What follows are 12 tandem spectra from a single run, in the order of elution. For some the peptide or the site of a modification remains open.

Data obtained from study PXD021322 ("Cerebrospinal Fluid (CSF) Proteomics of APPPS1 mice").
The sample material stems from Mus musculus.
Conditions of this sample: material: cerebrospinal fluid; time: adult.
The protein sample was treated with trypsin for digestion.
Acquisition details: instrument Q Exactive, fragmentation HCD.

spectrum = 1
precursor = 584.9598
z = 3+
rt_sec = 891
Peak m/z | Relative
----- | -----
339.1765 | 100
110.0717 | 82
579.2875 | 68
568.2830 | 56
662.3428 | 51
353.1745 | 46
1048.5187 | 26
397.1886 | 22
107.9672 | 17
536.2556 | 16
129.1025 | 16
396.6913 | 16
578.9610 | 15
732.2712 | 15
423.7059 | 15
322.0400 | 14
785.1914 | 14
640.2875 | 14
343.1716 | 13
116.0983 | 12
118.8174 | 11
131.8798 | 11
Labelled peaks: 110.0717: immonium H; 129.1025: y1-H2O+; 343.1716: b3+; 353.1745: b7++; 396.6913: b8++; 568.2830: b6+; 578.9610: p-H2O+++; 579.2875: p-NH3+++; 662.3428: y5+; 1048.5187: y9+
Best match: GREPGAHSALDTREEK
How sure: 0.90
Modified residues: none | Molecular formula: C71H117N25O27 | Error: +1.4 ppm | Explained intensity: 60% | Taxon: Mus musculus

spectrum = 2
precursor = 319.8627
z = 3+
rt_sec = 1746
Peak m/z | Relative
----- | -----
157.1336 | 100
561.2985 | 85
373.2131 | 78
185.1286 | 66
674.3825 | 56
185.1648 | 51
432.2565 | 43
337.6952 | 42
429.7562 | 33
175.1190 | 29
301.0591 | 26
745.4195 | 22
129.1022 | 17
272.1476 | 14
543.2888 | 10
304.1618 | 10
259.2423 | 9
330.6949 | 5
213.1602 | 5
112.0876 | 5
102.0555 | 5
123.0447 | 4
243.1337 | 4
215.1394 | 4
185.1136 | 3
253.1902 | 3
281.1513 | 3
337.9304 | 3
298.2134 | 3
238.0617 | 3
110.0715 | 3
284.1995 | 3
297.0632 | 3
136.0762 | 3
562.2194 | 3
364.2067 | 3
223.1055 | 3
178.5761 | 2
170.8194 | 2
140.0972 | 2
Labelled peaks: 102.0555: immonium E; 112.0876: immonium R-NH3; 157.1336: int LA-CO; 175.1190: y1+; 185.1286: int LA; 185.1648: a2+; 213.1602: b2+; 215.1394: int LE-CO; 243.1337: int LE; 272.1476: y4-H2O++; 281.1513: y4++; 284.1995: b3+; 298.2134: int LAL; 304.1618: y2+; 337.6952: y5++; 364.2067: y6-H2O++; 373.2131: y6++; 429.7562: y7++; 432.2565: y3+; 543.2888: y4-H2O+; 561.2985: y4+; 674.3825: y5+; 745.4195: y6+
Best match: VLALEKER
How sure: 0.99
Modified residues: none | Molecular formula: C42H76N12O13 | Error: +0.8 ppm | Explained intensity: 88%

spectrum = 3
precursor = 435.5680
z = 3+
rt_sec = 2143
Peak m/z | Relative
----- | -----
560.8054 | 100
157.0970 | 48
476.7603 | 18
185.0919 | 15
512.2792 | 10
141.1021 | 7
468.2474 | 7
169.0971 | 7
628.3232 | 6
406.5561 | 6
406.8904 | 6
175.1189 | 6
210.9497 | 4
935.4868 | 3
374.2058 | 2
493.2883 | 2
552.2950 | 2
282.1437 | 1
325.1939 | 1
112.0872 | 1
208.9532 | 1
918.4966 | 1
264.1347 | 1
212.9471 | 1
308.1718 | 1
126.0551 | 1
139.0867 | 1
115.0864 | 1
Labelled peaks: 112.0872: immonium R-NH3; 141.1021: int PA-CO; 157.0970: a2+; 169.0971: int PA; 175.1189: y1+; 185.0919: b2+; 264.1347: b3-H2O+; 282.1437: b3+; 374.2058: y10+++; 406.5561: y11+++; 406.8904: y11+++ M+1; 468.2474: y8-NH3++; 476.7603: y8++; 493.2883: int PAPAR; 512.2792: y9++; 552.2950: y10-NH3++; 560.8054: y10++; 628.3232: y5+; 935.4868: y8-NH3+
Best match: SPPAPARPPC(+57.02)VR
How sure: 0.90
Modified residues: carbamidomethylation on C10 | Molecular formula: C56H93N19O15S | Error: +0.2 ppm | Explained intensity: 95% | Taxon: Mus musculus

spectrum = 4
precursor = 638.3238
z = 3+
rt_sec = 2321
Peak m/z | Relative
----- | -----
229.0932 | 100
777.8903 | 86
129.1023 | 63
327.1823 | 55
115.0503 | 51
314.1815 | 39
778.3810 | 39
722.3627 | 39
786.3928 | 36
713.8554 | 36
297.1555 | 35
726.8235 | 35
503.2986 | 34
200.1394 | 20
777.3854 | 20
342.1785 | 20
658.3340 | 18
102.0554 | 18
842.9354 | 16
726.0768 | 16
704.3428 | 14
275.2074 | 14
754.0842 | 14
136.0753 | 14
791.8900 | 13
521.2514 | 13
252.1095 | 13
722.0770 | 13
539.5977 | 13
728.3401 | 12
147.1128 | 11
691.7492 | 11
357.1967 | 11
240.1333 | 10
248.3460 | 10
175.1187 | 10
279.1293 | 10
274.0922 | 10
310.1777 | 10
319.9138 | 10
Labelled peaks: 102.0554: immonium E; 115.0503: b2+; 129.1023: y1-H2O+; 136.0753: immonium Y; 147.1128: y1+; 229.0932: b3+; 275.2074: y2+; 314.1815: a4+; 342.1785: b4+; 357.1967: int PMK; 503.2986: y4+; 658.3340: y10++; 713.8554: y11-NH3++; 722.3627: y11++; 777.3854: y12-H2O++; 777.8903: y12-NH3++; 786.3928: y12++; 842.9354: y13++
Best match: GGNIQQYTYKQEPMKK
How sure: 0.99
Modified residues: none | Molecular formula: C84H133N23O26S | Error: -0.9 ppm | Explained intensity: 62% | Taxon: Mus musculus

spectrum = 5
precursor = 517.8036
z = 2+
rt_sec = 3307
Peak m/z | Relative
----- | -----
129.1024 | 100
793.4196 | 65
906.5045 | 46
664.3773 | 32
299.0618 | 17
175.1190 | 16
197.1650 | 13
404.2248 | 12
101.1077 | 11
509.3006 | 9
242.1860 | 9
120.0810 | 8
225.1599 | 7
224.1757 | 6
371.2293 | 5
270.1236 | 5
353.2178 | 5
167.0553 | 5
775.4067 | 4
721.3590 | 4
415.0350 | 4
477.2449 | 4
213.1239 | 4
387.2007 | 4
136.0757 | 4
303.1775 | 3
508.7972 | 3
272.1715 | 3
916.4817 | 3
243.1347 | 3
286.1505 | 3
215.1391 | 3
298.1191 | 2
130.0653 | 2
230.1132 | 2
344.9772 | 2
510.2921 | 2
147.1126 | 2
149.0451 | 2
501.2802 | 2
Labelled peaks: 101.1077: a1+; 120.0810: immonium F; 175.1190: y1+; 215.1391: int IT; 224.1757: b2-H2O+; 225.1599: b2-NH3+; 230.1132: int TQ; 242.1860: b2+; 243.1347: int LE; 286.1505: y2-NH3+; 303.1775: y2+; 353.2178: b3-H2O+; 371.2293: b3+; 387.2007: y3-NH3+; 404.2248: y3+; 508.7972: p-H2O++; 664.3773: y5+; 775.4067: y6-H2O+; 793.4196: y6+; 906.5045: y7+
Best match: KLEFITQR
How sure: 0.99
Modified residues: none | Molecular formula: C47H79N13O13 | Error: +0.6 ppm | Explained intensity: 56% | Taxon: Mus musculus

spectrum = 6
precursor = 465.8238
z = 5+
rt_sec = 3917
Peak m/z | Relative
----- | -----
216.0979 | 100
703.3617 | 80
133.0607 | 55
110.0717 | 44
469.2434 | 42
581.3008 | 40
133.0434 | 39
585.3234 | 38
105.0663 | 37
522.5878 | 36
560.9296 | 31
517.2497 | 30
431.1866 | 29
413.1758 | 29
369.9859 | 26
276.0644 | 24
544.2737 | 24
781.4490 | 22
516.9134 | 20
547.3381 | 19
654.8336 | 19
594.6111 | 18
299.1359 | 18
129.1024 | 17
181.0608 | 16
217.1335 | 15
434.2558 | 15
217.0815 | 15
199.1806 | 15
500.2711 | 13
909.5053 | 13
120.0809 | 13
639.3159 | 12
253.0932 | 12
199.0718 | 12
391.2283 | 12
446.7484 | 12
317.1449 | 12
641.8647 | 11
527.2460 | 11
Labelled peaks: 110.0717: immonium H; 120.0809: immonium F; 129.1024: y1-H2O+; 133.0434: immonium C(cam); 199.0718: b2-NH3+; 216.0979: b2+; 217.0815: int TD; 253.0932: int HD; 276.0644: int DC(+57.02); 299.1359: b3-H2O+; 317.1449: b3+; 391.2283: y6++; 413.1758: b4-H2O+; 431.1866: b4+; 434.2558: y3+; 446.7484: y7-NH3++; 469.2434: y11+++; 522.5878: y12+++; 527.2460: b5-NH3+; 544.2737: b5+; 547.3381: y4+; 560.9296: y13+++; 581.3008: y9++; 594.6111: y14+++; 654.8336: y10++; 703.3617: y11++; 781.4490: y6+; 909.5053: y7+
Best match: SQTNLTDC(+57.02)PFHDQPHLMRK
How sure: 0.99
Modified residues: carbamidomethylation on C8 | Molecular formula: C98H153N31O31S2 | Error: +1.5 ppm | Explained intensity: 72% | Taxon: Mus musculus

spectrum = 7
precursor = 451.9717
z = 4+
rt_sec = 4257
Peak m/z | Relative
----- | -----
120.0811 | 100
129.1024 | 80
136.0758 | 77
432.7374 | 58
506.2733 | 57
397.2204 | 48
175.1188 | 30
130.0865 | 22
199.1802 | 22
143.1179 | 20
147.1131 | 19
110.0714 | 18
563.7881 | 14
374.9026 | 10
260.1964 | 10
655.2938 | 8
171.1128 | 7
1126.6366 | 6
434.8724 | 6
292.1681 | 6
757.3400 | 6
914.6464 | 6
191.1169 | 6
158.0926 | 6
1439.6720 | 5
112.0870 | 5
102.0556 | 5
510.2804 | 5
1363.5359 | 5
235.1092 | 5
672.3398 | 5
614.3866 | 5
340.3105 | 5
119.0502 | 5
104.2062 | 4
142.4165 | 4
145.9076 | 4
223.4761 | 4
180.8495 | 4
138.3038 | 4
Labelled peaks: 102.0556: immonium E; 112.0870: immonium R-NH3; 120.0811: immonium F; 136.0758: immonium Y; 158.0926: y1-NH3+; 175.1188: y1+; 235.1092: int SF; 292.1681: b2+; 397.2204: y6++; 432.7374: y7++; 506.2733: y8++; 563.7881: y9++
Best match: YKTDNGDFASFRVER
How sure: 0.90
Modified residues: none | Molecular formula: C79H117N23O26 | Error: +2.0 ppm | Explained intensity: 57% | Taxon: Mus musculus

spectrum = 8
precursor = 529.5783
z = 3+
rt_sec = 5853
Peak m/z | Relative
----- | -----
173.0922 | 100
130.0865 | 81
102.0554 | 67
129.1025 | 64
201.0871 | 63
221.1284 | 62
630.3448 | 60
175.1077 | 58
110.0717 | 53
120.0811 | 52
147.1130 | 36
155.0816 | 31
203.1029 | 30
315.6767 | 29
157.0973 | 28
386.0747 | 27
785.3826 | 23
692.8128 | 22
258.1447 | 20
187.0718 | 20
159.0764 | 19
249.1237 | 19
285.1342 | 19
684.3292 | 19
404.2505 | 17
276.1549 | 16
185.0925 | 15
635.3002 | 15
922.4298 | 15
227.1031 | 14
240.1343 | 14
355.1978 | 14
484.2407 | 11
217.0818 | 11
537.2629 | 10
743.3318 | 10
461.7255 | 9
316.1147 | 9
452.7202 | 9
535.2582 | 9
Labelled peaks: 102.0554: immonium E; 110.0717: immonium H; 120.0811: immonium F; 129.1025: y1-H2O+; 130.0865: y1-NH3+; 147.1130: y1+; 159.0764: int DA-CO; 173.0922: int AE-CO; 175.1077: a2+; 185.0925: b2-H2O+; 187.0718: int DA; 201.0871: int AE; 203.1029: b2+; 217.0818: int TD; 221.1284: int TF-CO; 249.1237: int TF; 258.1447: y2-H2O+; 276.1549: y2+; 285.1342: int FH; 316.1147: int DAE; 452.7202: y7-H2O++; 461.7255: y7++; 535.2582: y8++; 537.2629: y4+; 635.3002: y10++; 684.3292: y5+; 692.8128: y11++; 743.3318: y12++; 785.3826: y6+; 922.4298: y7+
Best match: TTDAEFHTFFNEK
How sure: 0.99
Modified residues: none | Molecular formula: C72H99N17O24 | Error: +5.2 ppm | Explained intensity: 80% | Taxon: Mus musculus

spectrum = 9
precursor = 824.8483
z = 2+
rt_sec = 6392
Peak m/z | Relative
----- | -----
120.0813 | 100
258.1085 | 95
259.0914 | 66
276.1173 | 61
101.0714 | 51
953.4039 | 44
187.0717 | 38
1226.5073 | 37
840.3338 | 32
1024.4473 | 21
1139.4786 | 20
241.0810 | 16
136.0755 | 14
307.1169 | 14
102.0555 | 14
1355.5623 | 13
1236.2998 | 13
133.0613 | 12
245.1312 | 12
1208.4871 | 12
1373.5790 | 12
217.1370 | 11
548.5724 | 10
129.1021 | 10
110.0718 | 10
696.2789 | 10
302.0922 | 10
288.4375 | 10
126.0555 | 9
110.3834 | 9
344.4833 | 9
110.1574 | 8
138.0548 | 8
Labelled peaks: 101.0714: immonium Q; 102.0555: immonium E; 110.0718: immonium H; 120.0813: immonium F; 187.0717: b2+; 258.1085: y2-H2O+; 259.0914: y2-NH3+; 276.1173: y2+; 696.2789: y6+; 840.3338: b7+; 953.4039: b8+; 1024.4473: b9+; 1139.4786: b10+; 1208.4871: b11-H2O+; 1226.5073: b11+; 1355.5623: b12-H2O+; 1373.5790: b12+
Best match: GELDC(+57.02)HQLADSFQE
How sure: 0.99
Modified residues: carbamidomethylation on C5 | Molecular formula: C68H101N19O27S | Error: -0.9 ppm | Explained intensity: 78% | Taxon: Mus musculus

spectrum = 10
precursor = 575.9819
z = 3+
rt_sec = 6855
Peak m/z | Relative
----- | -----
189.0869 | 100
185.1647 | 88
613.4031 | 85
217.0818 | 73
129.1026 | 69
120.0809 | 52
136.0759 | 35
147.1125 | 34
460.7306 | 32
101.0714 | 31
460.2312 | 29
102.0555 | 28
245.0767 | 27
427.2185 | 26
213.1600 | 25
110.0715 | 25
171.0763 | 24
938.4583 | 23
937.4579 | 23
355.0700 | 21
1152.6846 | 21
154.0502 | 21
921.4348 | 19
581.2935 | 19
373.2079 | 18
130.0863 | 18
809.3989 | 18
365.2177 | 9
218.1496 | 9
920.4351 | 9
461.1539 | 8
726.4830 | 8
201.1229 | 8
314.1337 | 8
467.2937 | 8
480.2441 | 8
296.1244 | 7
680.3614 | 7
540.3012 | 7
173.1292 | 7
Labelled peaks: 101.0714: immonium Q; 102.0555: immonium E; 129.1026: y1-H2O+; 130.0863: y1-NH3+; 147.1125: y1+; 189.0869: a2+; 217.0818: b2+; 296.1244: int PSE-H2O; 314.1337: int PSE; 427.2185: int IPSE; 461.1539: b4+; 467.2937: int PLKQ; 540.3012: int PSELI; 613.4031: y5+; 726.4830: y6+; 1152.6846: y10+
Best match: SEEDIPSELIPLKQK
How sure: 0.90
Modified residues: none | Molecular formula: C76H128N18O27 | Error: +2.5 ppm | Explained intensity: 49% | Taxon: Mus musculus
Further peaks fit a co-eluting peptide: LVQEVTDFAK, 2+, precursor 575.31. Ions: 213.1600: b2+; 218.1496: y2+; 365.2177: y3+; 480.2441: y4+; 581.2935: y5+; 680.3614: y6+; 809.3989: y7+; 937.4579: y8+

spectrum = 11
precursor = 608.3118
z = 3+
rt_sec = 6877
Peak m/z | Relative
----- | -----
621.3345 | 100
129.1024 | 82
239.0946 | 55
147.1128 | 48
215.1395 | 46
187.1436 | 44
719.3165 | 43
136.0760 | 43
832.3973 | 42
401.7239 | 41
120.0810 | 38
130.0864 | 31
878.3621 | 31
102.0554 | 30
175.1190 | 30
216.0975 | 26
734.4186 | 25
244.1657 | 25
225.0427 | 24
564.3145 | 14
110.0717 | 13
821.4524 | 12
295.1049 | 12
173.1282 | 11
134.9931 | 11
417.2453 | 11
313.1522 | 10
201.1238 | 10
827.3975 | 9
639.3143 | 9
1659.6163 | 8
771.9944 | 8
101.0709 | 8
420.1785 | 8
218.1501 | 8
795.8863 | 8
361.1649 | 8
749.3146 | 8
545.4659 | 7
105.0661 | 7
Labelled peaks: 101.0709: immonium Q; 102.0554: immonium E; 120.0810: immonium F; 175.1190: y1+; 187.1436: a2+; 215.1395: b2+; 313.1522: int PSQ; 417.2453: y3+; 564.3145: y4+; 621.3345: y5+; 734.4186: y6+; 795.8863: y15-H2O++; 821.4524: y7+
Best match: ITPSQTESGTSLGFLER
How sure: 0.90
Modified residues: none | Molecular formula: C78H127N21O29 | Error: +1.5 ppm | Explained intensity: 37% | Taxon: Mus musculus

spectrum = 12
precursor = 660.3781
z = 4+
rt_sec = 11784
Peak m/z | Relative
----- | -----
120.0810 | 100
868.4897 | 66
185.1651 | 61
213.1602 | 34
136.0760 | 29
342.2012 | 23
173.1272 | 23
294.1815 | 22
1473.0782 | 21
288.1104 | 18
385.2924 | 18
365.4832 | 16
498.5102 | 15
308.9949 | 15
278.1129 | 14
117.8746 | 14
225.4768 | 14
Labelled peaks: 120.0810: immonium F; 136.0760: immonium Y; 185.1651: a2+; 213.1602: b2+; 278.1129: int NY; 294.1815: y2+; 342.2012: b3+; 868.4897: y7+
Best match: IVEAVKKLDQDTVFALANYILFK
How sure: 0.60